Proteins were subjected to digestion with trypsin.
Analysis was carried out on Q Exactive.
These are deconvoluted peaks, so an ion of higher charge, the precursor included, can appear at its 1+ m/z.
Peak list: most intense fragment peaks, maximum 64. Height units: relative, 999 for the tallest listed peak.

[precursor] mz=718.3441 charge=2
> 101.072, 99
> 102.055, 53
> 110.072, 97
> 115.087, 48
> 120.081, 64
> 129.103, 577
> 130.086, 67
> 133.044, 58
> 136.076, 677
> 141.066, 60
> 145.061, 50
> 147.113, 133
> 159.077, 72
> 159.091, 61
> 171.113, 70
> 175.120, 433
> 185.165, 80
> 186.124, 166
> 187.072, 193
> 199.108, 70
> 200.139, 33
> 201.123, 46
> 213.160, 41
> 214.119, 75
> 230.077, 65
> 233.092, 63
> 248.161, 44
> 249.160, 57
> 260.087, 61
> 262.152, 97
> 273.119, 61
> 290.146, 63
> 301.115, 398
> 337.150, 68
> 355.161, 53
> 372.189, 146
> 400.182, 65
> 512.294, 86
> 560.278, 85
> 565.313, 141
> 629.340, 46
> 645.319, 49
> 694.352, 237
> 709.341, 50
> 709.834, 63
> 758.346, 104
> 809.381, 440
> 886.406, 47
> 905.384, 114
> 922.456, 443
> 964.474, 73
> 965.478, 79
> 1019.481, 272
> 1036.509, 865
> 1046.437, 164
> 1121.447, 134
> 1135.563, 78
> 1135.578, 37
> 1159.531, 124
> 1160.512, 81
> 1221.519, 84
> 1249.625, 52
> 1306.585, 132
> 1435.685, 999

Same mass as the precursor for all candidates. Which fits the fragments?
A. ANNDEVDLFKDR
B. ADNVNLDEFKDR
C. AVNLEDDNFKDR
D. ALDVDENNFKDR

Answer B: ADNVNLDEFKDR. The number of matched b and y ions is 3 for A, 11 for B, 4 for C and 3 for D.

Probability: 99%
Fragment ions:
* 175.120 = y1
* 290.146 = y2
* 565.313 = y4
* 694.352 = y5
* 809.381 = y6
* 1036.509 = y8
* 1135.578 = y9
* 1249.625 = y10
* 187.072 = b2
* 301.115 = b3
* 400.182 = b4
* 1019.481 = y8-NH3
* 159.077 = a2
* 273.119 = a3
* 372.189 = a4
* 709.341 = precursor-H2O^2
* 709.834 = precursor-NH3^2
* 1435.685 = precursor
* 186.124 = internal NV-CO
* 214.119 = internal NV
* 230.077 = internal DN
* 102.055 = imm(E)
* 120.081 = imm(F)